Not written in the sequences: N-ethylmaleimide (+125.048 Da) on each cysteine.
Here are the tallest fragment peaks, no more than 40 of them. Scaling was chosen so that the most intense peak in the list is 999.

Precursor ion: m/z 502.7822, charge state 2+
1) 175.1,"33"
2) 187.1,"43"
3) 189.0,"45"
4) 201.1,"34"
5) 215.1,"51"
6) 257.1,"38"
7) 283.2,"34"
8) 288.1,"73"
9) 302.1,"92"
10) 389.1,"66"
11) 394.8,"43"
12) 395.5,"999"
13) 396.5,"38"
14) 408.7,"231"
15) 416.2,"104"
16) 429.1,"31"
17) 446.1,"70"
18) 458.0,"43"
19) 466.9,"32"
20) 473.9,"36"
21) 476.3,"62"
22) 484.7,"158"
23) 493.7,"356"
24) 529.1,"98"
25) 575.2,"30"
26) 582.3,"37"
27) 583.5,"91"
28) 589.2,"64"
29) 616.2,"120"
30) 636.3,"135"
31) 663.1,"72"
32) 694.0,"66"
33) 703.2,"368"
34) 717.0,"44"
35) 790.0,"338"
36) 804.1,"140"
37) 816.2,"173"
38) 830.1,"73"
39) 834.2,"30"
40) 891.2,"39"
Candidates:
* GMLSSLQLR	99%
Molecular formula: C42H77N13O13S
Calculated monoisotopic mass: 1003.5485 Da
Error: +1.4 ppm
Intensity explained: 40%
Cleavages seen: 7 of 8
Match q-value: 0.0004
Peak annotations: {"y1+": 175.1, "y2+": 288.1, "y3+": 416.2, "y4+": 529.1, "y5+": 616.2, "y6+": 703.2, "y7+": 816.2, "y7++": 408.7, "b2+": 189.0, "b3+": 302.1, "b4+": 389.1, "b6+": 589.2, "b5-H2O+": 458.0, "precursor-H2O++": 493.7}

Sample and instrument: Digestion of the proteins employed trypsin. MS/MS on Orbitrap Fusion Lumos, fragmentation by CID. Low-resolution MS/MS; allow 0.5 m/z on fragment masses.